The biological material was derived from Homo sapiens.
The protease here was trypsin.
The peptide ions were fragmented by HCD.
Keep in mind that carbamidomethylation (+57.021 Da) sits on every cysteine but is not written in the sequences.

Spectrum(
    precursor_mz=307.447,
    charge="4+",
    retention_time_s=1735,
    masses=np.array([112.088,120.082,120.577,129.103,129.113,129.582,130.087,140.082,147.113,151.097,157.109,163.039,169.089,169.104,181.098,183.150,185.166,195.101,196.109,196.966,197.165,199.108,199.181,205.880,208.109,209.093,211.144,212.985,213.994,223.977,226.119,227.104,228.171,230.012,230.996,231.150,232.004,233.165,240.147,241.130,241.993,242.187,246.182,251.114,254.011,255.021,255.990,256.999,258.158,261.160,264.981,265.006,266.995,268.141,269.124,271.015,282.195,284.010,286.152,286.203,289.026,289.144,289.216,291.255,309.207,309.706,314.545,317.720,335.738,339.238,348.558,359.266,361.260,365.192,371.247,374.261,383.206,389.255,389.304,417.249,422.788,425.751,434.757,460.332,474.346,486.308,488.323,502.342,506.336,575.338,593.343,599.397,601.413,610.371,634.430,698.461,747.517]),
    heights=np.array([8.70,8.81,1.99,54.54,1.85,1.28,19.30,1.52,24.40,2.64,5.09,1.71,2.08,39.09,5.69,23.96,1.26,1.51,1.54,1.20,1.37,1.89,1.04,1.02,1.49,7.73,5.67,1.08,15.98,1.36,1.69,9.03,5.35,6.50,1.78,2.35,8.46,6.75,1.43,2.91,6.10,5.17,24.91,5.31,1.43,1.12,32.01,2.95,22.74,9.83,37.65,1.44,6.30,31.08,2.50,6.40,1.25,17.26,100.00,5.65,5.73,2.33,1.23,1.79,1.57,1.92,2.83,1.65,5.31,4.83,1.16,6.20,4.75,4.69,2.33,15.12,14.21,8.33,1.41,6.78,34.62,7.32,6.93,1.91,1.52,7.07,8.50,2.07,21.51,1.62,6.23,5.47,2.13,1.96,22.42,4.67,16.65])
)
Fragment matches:
147.113 y1 +K
246.182 y2 +V
359.266 y3 +I
506.336 y4 +F
634.430 y5 +K
317.720 y5^2+
747.517 y6 +L
374.261 y6^2+
422.788 y7^2+ +P
282.195 y7^3+
314.545 y8^3+ +P
286.152 b2 +RE
383.206 b3 +P
593.343 b5 +PL
434.757 b7^2+ +KF
129.103 y1-H2O
130.087 y1-NH3
228.171 y2-H2O
488.323 y4-H2O
309.207 y5-NH3^2+
268.141 b2-H2O
269.124 b2-NH3
365.192 b3-H2O
575.338 b5-H2O
425.751 b7-H2O^2+
129.113 a1
258.158 a2
183.150 PL-CO internal
199.108 EP-CO internal
209.093 EP-H2O internal
211.144 PL internal
227.104 EP internal
233.165 FI-CO internal
242.187 LK internal
261.160 FI internal
339.238 PLK internal
389.255 LKF internal
486.308 PLKF internal
502.342 LKFI internal
599.397 PLKFI internal
698.461 PLKFIV internal
112.088 immonium R-NH3
120.082 immonium F
Interpretation: REPPLKFIVK - near certain, 99%
Modified residues: none
Share of listed intensity explained: 67%
Protein match: DNA repair protein complementing XP-A cells (XPA, P23025)
Species: Homo sapiens